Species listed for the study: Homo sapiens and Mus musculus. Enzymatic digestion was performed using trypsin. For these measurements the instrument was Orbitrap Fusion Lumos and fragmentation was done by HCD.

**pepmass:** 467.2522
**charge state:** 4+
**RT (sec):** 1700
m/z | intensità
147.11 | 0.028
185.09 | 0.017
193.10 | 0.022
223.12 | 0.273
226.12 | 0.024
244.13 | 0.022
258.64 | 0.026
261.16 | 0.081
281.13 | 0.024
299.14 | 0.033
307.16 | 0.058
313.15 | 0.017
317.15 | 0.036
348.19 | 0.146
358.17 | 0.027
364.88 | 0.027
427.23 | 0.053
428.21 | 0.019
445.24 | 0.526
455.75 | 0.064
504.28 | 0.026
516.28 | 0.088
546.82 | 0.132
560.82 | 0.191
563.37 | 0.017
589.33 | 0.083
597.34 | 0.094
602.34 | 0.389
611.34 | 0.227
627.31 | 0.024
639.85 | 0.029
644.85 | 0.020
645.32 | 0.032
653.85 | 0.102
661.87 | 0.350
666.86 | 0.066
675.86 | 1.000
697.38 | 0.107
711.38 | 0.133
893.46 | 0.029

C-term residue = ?
Lysine, i.e. K.

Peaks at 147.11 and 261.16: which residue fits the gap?
Difference 114.05, in line with asparagine (N) (residue mass 114.04).

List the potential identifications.
1) GYRTYLRPITEAPSNK [99%]

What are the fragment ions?
147.11,y1
185.09,int. PS
193.10,a2
223.12,y4(2+)
244.13,y2-NH3
258.64,y5(2+)
261.16,y2
281.13,int. PSN-H2O
299.14,int. PSN
348.19,y3
427.23,y4-H2O
428.21,y4-NH3
445.24,y4
455.75,b7(2+)
504.28,b8(2+)
516.28,y5
560.82,b9(2+)
602.34,b10-H2O(2+)
611.34,b10(2+)
627.31,y6-H2O
645.32,y6
666.86,b11-H2O(2+)
675.86,b11(2+)
711.38,b12(2+)
893.46,b7-NH3

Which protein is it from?
DENN domain-containing protein 4C (DENND4C, Q5VZ89, Homo sapiens), residues 576 to 591.

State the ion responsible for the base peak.
The ion b11(2+) accounts for m/z 675.86: the first 11 residues (GYRTYLRPITE), charge 2+.

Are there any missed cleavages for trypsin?
1 (after R3).

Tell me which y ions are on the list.
y1, y2, y3, y4, y5 and y6.